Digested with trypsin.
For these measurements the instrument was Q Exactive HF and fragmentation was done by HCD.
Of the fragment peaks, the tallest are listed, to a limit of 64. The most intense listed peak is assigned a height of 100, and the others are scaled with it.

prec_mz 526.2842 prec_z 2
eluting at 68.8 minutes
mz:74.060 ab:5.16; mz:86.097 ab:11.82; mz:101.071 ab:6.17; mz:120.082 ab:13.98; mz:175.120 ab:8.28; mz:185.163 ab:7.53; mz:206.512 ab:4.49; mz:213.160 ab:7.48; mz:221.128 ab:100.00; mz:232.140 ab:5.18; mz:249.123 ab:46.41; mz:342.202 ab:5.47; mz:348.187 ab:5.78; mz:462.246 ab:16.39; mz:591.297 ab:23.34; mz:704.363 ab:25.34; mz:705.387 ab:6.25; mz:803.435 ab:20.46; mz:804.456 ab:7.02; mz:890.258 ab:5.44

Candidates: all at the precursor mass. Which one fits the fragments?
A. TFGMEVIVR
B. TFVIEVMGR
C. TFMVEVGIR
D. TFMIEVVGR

Candidate B.

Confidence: firm
Annotated peaks: 74.06 = a1; 86.10 = imm(L/I); 120.08 = imm(F); 175.12 = y1; 185.16 = int VI-CO; 213.16 = int VI; 221.13 = a2; 232.14 = y2; 249.12 = b2; 342.20 = int VIE; 348.19 = b3; 462.25 = y4; 591.30 = y5; 704.36 = y6; 803.44 = y7